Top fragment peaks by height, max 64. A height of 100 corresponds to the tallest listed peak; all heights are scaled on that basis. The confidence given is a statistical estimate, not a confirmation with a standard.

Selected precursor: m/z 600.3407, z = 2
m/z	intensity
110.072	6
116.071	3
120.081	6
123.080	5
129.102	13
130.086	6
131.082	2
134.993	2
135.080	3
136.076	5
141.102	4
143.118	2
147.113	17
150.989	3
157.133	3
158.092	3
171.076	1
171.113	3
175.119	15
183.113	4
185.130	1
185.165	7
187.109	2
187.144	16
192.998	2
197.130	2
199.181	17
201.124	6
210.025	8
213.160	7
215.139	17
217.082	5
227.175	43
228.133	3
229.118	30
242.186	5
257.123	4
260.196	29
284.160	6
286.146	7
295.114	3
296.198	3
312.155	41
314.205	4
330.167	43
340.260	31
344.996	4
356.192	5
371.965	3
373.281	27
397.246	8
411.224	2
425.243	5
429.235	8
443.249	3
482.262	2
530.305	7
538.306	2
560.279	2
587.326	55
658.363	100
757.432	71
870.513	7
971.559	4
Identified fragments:
y1+ +R 175.119
y5+ 530.305
y6+ +G 587.326
y7+ +A 658.363
y8+ +V 757.432
y9+ +L 870.513
y10+ +T 971.559
b2+ +LD 229.118
b3+ +T 330.167
b4+ +L 443.249
y1-NH3+ 158.092
b3-H2O+ 312.155
b4-H2O+ 425.243
a2+ 201.124
int VA-CO 143.118
int VA 171.113
int LV-CO 185.165
int TL-CO 187.144
int TL-H2O 197.130
int LV 213.160
int TL 215.139
int DT 217.082
int VQ 228.133
int AGGA 257.123
int TLV-H2O 296.198
int TLV 314.205
int GAVQ 356.192
int DTLV 429.235
ID: LDTLVAGGAVQR
Probability: 99%
PTMs: none; Molecular formula: C51H90N16O17; Error: -0.1 ppm; Matched intensity: 62%; Bonds covered: 7 of 11; Protein match: ATP phosphoribosyltransferase regulatory subunit (hisZ, Q55267); Residues: 47-58; Organism: Synechococcus elongatus

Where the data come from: Sampled organism(s): Synechococcus elongatus PCC 7942 = FACHB-805. Experimental condition: strain: PCC 7942; material: cells; genotype: sucrose export strain (CscB-SPS); extract: streptavidin-enriched biotinylated proteins; comparison: ManS-APEX2 bait versus parent strain without fusion. Digestion protease: trypsin. Run on Q Exactive. Peaks come from MaxQuant's processed lists, in which most multiply charged fragments are given as 1+.